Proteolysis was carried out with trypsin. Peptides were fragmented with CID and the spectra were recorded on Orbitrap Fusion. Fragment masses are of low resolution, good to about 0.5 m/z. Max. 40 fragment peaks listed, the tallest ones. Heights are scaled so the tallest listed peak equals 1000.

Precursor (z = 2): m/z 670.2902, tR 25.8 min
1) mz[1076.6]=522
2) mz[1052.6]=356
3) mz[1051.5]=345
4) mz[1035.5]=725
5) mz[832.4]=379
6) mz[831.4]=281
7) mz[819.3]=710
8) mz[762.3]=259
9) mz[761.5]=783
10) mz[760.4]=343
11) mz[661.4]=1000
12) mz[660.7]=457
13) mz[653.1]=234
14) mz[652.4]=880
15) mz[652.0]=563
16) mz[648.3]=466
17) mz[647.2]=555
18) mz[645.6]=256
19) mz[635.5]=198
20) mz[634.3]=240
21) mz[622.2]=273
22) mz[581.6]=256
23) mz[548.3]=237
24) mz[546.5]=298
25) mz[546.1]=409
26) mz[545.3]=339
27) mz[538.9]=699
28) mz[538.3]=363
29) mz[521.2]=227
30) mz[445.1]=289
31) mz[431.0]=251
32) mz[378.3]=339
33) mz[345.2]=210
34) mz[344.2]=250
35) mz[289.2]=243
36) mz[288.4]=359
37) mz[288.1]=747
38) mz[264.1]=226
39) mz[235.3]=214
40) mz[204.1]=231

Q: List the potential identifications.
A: SGC[Carbamidomethyl]SEGDTTAGLGK (0.99)

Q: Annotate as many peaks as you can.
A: 204.1 = y2, 445.1 = y5, 546.1 = y6, 647.2 = y7, 762.3 = y8, 819.3 = y9, 1035.5 = y11, 521.2 = b5, 661.4 = parent-H2O 2+

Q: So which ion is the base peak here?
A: The peak at m/z 661.4 is the ion parent-H2O 2+, which here means the whole peptide after loss of water.

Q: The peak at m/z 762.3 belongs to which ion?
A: You are looking at y8 at m/z 762.3, which corresponds to the last 8 residues (DTTAGLGK), charge 1+.

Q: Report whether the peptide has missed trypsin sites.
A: No site was missed.